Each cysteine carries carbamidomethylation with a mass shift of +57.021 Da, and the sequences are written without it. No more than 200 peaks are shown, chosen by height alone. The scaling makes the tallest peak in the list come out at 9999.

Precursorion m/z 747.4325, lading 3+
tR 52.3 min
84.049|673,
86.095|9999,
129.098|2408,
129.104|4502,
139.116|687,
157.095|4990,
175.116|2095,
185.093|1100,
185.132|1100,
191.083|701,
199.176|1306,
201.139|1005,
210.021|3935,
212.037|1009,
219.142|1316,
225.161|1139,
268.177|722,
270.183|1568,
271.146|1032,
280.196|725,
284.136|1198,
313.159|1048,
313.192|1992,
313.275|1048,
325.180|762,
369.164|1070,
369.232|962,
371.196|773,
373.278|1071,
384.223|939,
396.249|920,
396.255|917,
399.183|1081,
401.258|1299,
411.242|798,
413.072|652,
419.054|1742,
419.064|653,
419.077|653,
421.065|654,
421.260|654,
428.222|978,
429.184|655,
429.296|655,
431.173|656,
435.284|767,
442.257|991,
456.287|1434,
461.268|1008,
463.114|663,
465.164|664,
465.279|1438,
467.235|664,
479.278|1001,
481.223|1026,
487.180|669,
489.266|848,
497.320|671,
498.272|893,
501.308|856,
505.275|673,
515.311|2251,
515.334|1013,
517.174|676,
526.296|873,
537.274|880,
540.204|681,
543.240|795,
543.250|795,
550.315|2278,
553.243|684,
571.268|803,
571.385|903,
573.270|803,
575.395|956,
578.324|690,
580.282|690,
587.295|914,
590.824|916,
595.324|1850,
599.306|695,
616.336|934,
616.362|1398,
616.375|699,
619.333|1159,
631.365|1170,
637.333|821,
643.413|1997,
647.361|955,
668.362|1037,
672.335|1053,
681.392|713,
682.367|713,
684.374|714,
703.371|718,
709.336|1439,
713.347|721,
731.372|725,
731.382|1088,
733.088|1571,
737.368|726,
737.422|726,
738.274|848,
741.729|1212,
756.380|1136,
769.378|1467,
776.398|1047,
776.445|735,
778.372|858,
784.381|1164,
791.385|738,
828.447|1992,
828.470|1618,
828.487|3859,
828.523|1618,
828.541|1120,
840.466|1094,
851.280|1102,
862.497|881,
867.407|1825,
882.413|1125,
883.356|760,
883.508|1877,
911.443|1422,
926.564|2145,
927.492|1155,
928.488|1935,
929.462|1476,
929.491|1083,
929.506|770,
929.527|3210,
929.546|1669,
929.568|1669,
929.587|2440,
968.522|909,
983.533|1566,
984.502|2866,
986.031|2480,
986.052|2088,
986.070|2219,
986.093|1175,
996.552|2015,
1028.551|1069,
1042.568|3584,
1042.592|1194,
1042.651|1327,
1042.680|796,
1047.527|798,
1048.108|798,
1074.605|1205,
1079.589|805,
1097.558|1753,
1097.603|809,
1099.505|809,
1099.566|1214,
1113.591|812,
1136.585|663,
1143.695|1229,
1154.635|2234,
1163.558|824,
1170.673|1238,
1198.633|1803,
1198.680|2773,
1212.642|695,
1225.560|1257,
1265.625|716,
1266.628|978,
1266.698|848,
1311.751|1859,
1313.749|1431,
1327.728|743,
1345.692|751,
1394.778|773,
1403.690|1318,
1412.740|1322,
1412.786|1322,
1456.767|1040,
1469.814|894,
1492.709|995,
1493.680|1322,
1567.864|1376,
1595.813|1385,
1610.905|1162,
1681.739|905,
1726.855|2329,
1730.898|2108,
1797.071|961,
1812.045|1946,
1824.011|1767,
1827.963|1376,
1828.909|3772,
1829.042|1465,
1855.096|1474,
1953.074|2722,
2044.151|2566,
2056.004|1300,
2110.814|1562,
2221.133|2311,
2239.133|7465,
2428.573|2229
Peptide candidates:
- [Carbamyl]-LIDGAVRDLTTITGQKPAVTK (40%)
Annotated peaks: 86.095 L/I immonium; 129.104 a1; 157.095 b1; 270.183 b2; 465.279 y9^2; 497.320 y5-H2O; 515.311 y5; 590.824 b11-H2O^2; 643.413 y6; 647.361 b12-H2O^2; 828.487 y8; 929.546 y9; 986.052 y19^2; 996.552 b9; 1042.592 y20^2; 1042.651 y10; 1079.589 b10-H2O; 1097.603 b10; 1143.695 y11; 1198.633 b11; 1311.751 b12; 1394.778 b13-H2O; 1412.786 b13; 1469.814 b14; 1610.905 y15-H2O; 1953.074 y19-H2O

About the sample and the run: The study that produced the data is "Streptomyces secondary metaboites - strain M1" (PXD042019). Species: Streptomyces globisporus. Experimental condition: strain: M1 (rhizosphere isolate); material: mycelium (intracellular proteins); time: 3 days; extract: tryptic/Lys-C peptides of TCA-precipitated protein. Enzyme: trypsin. Instrument of acquisition: TripleTOF 5600.